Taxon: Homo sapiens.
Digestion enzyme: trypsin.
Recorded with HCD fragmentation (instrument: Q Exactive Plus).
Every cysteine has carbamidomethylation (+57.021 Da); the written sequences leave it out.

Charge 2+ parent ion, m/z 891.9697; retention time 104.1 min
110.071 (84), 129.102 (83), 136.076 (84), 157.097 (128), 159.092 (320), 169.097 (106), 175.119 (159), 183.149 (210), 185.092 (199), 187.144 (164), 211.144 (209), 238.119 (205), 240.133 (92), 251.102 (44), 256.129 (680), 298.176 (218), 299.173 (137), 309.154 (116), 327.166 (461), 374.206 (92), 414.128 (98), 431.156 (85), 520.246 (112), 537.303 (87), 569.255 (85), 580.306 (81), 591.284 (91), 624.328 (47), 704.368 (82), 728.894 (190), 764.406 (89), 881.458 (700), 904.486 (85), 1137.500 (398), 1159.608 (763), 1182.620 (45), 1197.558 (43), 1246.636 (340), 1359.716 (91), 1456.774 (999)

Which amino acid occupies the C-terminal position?
Arginine (R).

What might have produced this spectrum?
SPAAPLSPASSLLAGGSGSR
Confidence in the match: firm
Alternatives: none found

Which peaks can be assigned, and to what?
1456.774 is y16, 1159.608 is y13, 256.129 is b3, 327.166 is b4, 1246.636 is y14, 298.176 is internal PLS, 183.149 is internal PL-CO, 211.144 is internal PL, 238.119 is b3-H2O, 185.092 is b2, 728.894 is y16 2+, 175.119 is y1, 299.173 is a4, 157.097 is a2, 309.154 is b4-H2O, 520.246 is y6, 169.097 is internal PA, 240.133 is internal PAA, 1359.716 is y15, 591.284 is y7, 764.406 is y17 2+, 537.303 is b6, 904.486 is y10, 704.368 is y8, 580.306 is y13 2+

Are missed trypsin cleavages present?
There are none.

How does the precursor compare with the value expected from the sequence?
From the calculated m/z, 891.9709, an error of -1.3 ppm follows.